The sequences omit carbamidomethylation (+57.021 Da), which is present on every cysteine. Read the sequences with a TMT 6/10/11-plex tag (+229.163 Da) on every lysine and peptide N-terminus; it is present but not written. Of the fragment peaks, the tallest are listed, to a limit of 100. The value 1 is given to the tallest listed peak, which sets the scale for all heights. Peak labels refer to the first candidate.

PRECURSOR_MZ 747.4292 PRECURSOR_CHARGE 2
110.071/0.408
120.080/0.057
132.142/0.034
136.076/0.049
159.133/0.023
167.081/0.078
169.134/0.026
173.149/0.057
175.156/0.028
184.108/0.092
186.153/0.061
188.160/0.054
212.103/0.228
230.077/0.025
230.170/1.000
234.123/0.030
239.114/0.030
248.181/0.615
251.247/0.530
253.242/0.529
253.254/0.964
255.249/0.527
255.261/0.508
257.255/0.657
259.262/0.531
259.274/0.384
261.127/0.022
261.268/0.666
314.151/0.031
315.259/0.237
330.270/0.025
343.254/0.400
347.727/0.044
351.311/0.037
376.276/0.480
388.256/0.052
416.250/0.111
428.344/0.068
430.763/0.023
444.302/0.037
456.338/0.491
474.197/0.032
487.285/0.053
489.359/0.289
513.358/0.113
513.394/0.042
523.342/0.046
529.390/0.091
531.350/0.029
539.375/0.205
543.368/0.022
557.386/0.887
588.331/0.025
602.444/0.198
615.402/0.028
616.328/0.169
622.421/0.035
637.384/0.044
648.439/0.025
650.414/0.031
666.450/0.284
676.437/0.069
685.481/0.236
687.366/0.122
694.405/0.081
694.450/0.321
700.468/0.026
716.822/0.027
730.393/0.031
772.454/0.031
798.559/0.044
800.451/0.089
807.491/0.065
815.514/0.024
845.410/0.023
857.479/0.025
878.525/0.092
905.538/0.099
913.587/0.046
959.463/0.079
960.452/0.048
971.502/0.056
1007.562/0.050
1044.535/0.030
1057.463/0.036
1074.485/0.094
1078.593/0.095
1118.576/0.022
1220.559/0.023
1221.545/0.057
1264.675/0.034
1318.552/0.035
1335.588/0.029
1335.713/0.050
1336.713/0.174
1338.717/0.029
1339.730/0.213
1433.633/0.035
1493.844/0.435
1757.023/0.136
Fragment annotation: y1 = 376.276; y2 = 523.342; y3 = 637.384; y4 = 694.405; y5 = 807.491; y6 = 878.525; y7 = 1007.562; y8 = 1078.593; b1 = 416.250; b2 = 487.285; b3 = 616.328; b4 = 687.366; b5 = 800.451; b6 = 857.479; b7 = 971.502; b8 = 1118.576; a1 = 388.256; a3 = 588.331; a5 = 772.454; parent = 1493.844; imm(F) = 120.080; tag ion = 230.170
Peptide call: WAEAIGNFK
Estimated probability: 0.90
PTMs: only the fixed ones
Formula: C65[13C]8H110N14[15N]2O17
Mass error: -0.4 ppm
Share of listed intensity explained: 20%
Bonds covered: 8 of 8
Protein's organism: Mytilus galloprovincialis
Measured neutral mass: 1492.844 Da
Order not fixed by the main ion series: none

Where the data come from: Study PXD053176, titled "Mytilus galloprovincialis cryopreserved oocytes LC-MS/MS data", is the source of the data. The material is from Mytilus galloprovincialis. Experimental condition: material: oocytes; multiplexed conditions: seawater control, DMSO 1.5 M, ethylene glycol 1.5 M, each cryoprotectant with flash freezing or monitored slow freezing; fraction: 7. The enzyme used for digestion was trypsin. Which instrument? LTQ Orbitrap Elite.